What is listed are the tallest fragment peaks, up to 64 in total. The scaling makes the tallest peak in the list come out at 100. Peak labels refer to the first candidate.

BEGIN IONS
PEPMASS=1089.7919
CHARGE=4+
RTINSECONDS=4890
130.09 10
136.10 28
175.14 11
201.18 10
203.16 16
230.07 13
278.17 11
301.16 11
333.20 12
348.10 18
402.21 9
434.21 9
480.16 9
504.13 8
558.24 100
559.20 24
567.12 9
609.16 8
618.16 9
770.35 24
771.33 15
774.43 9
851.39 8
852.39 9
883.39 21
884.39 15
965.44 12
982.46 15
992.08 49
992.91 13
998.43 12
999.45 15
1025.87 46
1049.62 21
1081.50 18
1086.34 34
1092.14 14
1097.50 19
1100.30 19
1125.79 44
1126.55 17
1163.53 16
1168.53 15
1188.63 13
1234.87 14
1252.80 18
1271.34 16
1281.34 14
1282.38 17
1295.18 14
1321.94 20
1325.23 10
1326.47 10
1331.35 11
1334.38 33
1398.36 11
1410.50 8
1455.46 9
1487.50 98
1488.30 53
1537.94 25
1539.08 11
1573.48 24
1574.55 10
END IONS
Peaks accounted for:
- 333.20: y2 +WK
- 558.24: y4 +PQ
- 770.35: y6 +PD
- 883.39: y7 +L
- 998.43: y8 +D
- 1097.50: y9 +V
- 1168.53: y10 +A
- 774.43: y13^2 +HEL
- 1100.30: y19^2
- 1271.34: y22^2 +TQI
- 1321.94: y23^2 +T
- 1487.50: y26^2 +PYA
- 992.08: y26^3
- 1537.94: y27^2 +T
- 1573.48: y28^2 +A
- 1092.14: y29^3 +Q
- 1125.79: y30^3 +T
- 1163.53: y31^3 +I
- 203.16: b2 +TT
- 480.16: b4 +YN
- 567.12: b5 +S
- 982.46: b9
- 130.09: y1-17
- 348.10: b3-18
- 851.39: b8-18
- 965.44: b9-17
- 175.14: a2
- 1025.87: b28^3 or y27^3
- 136.10: immonium Y
- 559.20: y4 M+1
- 771.33: y6 M+1
Match: TTYNSSSQITQATPYATTQILHSNSIHELAVDLPDPQWK (prob. 0.99)
Mods: none
Formula: C192H295N51O65
Matched intensity: 61%
Bonds covered: 20 of 38
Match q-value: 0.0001
Species: Mus musculus
Neutral mass: 4355.138 Da

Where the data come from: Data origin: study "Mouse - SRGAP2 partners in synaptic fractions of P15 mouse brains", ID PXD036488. The specimen is from Mus musculus. The sample: strain: Swiss; material: brain synaptic membrane fraction; time: postnatal day 15; extract: co-immunoprecipitation, on-bead tryptic digest. The digest was prepared with trypsin. Data were collected with HCD fragmentation on Orbitrap Fusion. Fragment m/z values are accurate only to about 0.5.